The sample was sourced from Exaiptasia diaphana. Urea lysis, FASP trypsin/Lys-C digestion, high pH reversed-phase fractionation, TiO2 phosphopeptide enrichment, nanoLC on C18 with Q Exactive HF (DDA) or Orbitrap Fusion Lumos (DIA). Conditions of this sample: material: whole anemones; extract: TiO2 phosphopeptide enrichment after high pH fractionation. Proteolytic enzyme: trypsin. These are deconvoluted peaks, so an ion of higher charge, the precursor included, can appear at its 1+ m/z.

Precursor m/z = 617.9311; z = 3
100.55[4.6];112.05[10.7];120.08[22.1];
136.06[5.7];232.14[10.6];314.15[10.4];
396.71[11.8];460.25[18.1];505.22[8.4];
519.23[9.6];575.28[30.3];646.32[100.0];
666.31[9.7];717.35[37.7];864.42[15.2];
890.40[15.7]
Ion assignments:
120.08: immonium F
232.14: y2
460.25: y4
519.23: b9-98^2
575.28: y5
646.32: y6
717.35: y7
864.42: y8
890.40: b8-98
Match: AAS(ph)RQS(ph)LNFAADLDGR (very likely)
PTMs: phosphorylation on S3 and phosphorylation on S6; Molecular formula: C70H116N24O31P2; Monoisotopic mass: 1850.7714 Da; Bonds covered: 6 of 15; Protein match: EF-hand domain-containing protein (A0A913X465); Location: 34-49; Order not fixed by the main ion series: A1-N8, L13-D14, G15-R16